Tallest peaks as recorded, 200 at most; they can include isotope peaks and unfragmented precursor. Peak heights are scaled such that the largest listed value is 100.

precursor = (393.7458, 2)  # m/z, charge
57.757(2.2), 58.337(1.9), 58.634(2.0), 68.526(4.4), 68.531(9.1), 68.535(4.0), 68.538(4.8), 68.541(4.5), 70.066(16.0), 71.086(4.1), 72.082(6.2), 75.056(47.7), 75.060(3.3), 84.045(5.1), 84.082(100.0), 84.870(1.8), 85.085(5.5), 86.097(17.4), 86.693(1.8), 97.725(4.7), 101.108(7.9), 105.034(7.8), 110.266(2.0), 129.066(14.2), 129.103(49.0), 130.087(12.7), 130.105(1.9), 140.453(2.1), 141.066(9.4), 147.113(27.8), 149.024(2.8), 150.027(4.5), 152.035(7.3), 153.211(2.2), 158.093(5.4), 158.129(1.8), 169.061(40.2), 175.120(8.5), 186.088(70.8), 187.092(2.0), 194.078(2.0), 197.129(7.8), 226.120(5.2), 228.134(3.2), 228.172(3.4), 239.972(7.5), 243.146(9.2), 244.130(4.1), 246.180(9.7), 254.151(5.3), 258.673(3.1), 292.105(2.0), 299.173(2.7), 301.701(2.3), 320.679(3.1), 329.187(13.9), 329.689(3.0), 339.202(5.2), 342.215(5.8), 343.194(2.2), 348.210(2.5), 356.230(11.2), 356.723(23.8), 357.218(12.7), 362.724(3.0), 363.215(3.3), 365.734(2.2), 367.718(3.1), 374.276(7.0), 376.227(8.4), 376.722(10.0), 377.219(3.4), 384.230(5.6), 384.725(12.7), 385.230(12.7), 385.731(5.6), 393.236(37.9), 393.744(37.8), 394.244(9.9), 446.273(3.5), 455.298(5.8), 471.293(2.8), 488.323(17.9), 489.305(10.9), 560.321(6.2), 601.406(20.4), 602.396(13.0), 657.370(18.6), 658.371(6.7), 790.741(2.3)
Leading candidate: GQINKVK
How sure: confident, 99%
Modified residues: none | Formula: C34H63N11O10 | Mass error: +1.4 ppm | Cleavages seen: 5 of 6 | Protein: Large ribosomal subunit protein uL30 (rpmD, P0A0F9) | Residues: 45-51 | Organism: Staphylococcus aureus | Observed mass: 785.477 Da
Labelled peaks: 147.113: y1+; 246.180: y2+; 374.276: y3+; 488.323: y4+; 601.406: y5+; 186.088: b2+; 299.173: b3+; 129.103: y1-H2O+; 130.087: y1-NH3+; 228.172: y2-H2O+; 471.293: y4-NH3+; 356.723: y6-NH3++; 169.061: b2-NH3+; 158.093: a2+; 385.230: p-NH3++; 393.744: p++; 342.215: NKV internal; 356.230: INK internal; 455.298: INKV internal; 72.082: imm(V); 84.045: imm(Q-NH3); 84.082: imm(K-NH3); 86.097: imm(L/I); 101.108: imm(K); 85.085: imm(K-NH3) 13C; 130.105: y1-H2O+ 13C; 187.092: b2+ 13C; 385.731: p-NH3++ 13C; 394.244: p++ 13C

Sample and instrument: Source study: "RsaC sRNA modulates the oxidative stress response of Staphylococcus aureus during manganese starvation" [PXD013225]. Sample source (organism): Staphylococcus aureus. Conditions of this sample: material: cytoplasmic proteins; method: label-free nanoLC-MS/MS. Enzymatic digestion was performed using trypsin.